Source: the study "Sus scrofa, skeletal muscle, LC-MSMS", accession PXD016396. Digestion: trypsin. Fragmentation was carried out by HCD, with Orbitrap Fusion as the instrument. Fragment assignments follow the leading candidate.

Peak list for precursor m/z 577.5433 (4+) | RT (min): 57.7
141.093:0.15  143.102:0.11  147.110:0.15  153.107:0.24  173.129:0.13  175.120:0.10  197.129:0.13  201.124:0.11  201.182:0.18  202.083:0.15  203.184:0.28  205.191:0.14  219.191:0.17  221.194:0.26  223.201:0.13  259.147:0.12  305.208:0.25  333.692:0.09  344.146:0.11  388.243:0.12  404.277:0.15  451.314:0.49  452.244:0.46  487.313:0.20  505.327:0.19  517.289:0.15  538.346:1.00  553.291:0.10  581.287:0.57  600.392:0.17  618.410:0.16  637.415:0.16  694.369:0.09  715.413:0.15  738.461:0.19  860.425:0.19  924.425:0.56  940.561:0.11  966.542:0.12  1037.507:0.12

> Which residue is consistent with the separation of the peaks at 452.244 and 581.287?
Between the peaks lies a gap of 129.043, matching glutamate (E), for which the residue mass is 129.043.

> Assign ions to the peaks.
173.129: int. TV-CO; 201.124: int. TV; 202.083: int. SN; 451.314: y(1)+; 452.244: b(1)+; 517.289: b(2)-CH4SO+; 538.346: y(2)+; 553.291: a(2)+; 581.287: b(2)+; 637.415: y(3)+; 694.369: b(3)+; 738.461: y(4)+; 860.425: b(5)-CH4SO+; 924.425: b(5)+; 1037.507: b(6)+

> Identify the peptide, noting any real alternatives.
(+304.21)-M(+15.99)EIDDLASNMETVSK(+304.21) 99%